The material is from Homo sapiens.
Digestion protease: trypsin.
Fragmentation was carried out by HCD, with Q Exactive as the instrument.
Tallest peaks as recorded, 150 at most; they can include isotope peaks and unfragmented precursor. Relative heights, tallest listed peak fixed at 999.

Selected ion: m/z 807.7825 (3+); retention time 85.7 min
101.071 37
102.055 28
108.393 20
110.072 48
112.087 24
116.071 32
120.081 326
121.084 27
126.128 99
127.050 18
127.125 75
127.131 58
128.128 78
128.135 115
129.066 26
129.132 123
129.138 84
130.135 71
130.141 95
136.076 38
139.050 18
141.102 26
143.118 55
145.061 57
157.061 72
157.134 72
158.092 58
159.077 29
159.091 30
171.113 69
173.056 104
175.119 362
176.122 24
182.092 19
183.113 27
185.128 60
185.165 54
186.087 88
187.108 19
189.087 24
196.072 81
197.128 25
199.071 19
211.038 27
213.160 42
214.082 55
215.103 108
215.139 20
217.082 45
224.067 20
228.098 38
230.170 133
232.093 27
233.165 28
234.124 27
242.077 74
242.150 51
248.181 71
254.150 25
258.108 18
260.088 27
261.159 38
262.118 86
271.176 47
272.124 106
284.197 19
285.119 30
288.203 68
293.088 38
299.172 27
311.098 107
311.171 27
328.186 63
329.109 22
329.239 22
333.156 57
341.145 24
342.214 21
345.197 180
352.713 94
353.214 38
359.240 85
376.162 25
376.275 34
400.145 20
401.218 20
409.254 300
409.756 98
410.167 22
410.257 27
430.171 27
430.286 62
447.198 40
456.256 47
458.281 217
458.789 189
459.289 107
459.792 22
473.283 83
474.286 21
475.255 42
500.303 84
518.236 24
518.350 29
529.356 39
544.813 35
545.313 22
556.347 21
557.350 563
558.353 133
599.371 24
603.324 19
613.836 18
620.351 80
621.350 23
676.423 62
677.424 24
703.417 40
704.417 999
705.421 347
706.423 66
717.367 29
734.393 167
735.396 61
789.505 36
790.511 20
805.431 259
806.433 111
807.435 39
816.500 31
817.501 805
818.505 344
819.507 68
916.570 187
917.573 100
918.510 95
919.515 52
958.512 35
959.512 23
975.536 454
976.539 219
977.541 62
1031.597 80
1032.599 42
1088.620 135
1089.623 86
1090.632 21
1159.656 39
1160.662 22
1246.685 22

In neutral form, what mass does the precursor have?
With 1.00728 as the proton mass, (m/z − 1.00728) × 3 = 2420.326 Da.

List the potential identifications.
1) [TMT6plex]-DIVFLVDGSSALGLANFNAIR, 0.99

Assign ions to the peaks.
704.417 b4, 817.501 b5, 557.350 b3, 975.536 y9, 175.119 y1, 705.421 b4 isotope, 818.505 b5 isotope, 120.081 immonium F, 805.431 y7, 976.539 y9 isotope, 458.281 b2, 916.570 b6, 345.197 b1, 734.393 y6, 1088.620 b8, 230.170 whole tag, 558.353 b3 isotope, 129.132 tag reporter, 128.135 tag reporter, 806.433 y7 isotope, 215.103 internal-VD, 272.124 internal-VDG, 173.056 internal-DG, 917.573 b6 isotope, 126.128 tag reporter, 918.510 y8, 130.141 tag reporter, 186.087 internal-AN, 1089.623 b8 isotope, 262.118 internal-NF, 359.240 y3, 129.138 tag reporter, 473.283 y4, 1031.597 b7, 620.351 y5, 128.128 tag reporter, 127.125 tag reporter, 242.077 internal-DGS-H2O, 157.134 internal-AL-CO, 130.135 tag reporter, 171.113 internal-LG, 819.507 b5 2nd isotope, 288.203 y2, 706.423 b4 2nd isotope, 328.186 internal-LVD, 430.286 a2, 676.423 a4, 977.541 y9 2nd isotope, 735.396 y6 isotope, 185.128 internal-AL, 158.092 y1-NH3, 127.131 tag reporter, 145.061 internal-GS, 333.156 internal-ANF, 143.118 internal-LG-CO, 214.082 internal-GSS-H2O, 185.165 internal-IV-CO, 919.515 y8 isotope, 242.150 internal-ALG, 271.176 y2-NH3, 456.256 y4-NH3, 213.160 internal-IV, 1032.599 b7 isotope, 475.255 internal-FLVD, 447.198 internal-ANFN, 1159.656 y11, 529.356 a3, 807.435 y7 2nd isotope, 261.159 internal-FL, 789.505 a5, 958.512 y9-NH3, 544.813 y10 2+, 159.077 internal-SA, 717.367 y6-NH3, 233.165 internal-FL-CO, 234.124 internal-NF-CO, 232.093 internal-GSS, 260.088 internal-DGS, 121.084 immonium F isotope, 299.172 internal-LAN, 376.162 internal-NFN, 112.087 immonium R-NH3, 677.424 a4 isotope, 176.122 y1 isotope, 621.350 y5 isotope, 959.512 y9-NH3 isotope, 1246.685 y12, 545.313 y10 2+ isotope, 1160.662 y11 isotope, 342.214 y3-NH3, 1090.632 b8 2nd isotope, 474.286 y4 isotope, 790.511 a5 isotope, 187.108 internal-VD-CO, 284.197 internal-LGL, 603.324 y5-NH3, 127.050 internal-GS-H2O

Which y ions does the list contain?
y1, y2, y3, y4, y5, y6, y7, y8, y9, y10, y11 and y12.

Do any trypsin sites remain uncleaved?
Zero missed sites.